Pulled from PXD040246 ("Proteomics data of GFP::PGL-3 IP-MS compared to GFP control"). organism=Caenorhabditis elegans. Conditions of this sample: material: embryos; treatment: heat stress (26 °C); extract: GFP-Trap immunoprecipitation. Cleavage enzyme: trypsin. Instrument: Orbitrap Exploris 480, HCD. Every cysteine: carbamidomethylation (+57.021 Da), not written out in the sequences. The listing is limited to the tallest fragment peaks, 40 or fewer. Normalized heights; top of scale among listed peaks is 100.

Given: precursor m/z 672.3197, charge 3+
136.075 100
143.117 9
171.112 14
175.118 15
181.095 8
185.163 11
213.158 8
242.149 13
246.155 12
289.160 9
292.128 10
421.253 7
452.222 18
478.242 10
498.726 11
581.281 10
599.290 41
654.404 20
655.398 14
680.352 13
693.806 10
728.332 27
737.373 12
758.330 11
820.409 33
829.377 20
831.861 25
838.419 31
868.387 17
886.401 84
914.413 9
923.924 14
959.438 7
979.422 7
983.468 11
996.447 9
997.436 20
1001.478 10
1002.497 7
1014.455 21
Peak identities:
| m/z | ion |
|---|---|
| 136.075 | Y immonium |
| 175.118 | y1 |
| 185.163 | a2 |
| 213.158 | b2 |
| 289.160 | y2 |
| 292.128 | internal-YQ |
| 421.253 | b4 |
| 452.222 | y3 |
| 498.726 | y8-H2O++ |
| 581.281 | b5 |
| 599.290 | y4 |
| 680.352 | b6 |
| 728.332 | y5 |
| 737.373 | b7 |
| 820.409 | b8-H2O |
| 829.377 | y6 |
| 838.419 | b8 |
| 868.387 | y7-H2O |
| 886.401 | y7 |
| 983.468 | b9-H2O |
| 996.447 | y8-H2O |
| 997.436 | y8-NH3 |
| 1001.478 | b9 |
| 1014.455 | y8 |
Suggested sequence: VLAHCVGTYQGTEFYNR (prob. 0.99)
PTMs: only the fixed ones
Intensity explained: 74%
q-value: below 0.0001
From protein: peptidylprolyl isomerase (fkb-6, O45418)
Position in protein: 153-169
Organism: Caenorhabditis elegans
Precursor neutral mass: 2013.937 Da
Order taken from the database: V1-L2, A3-H4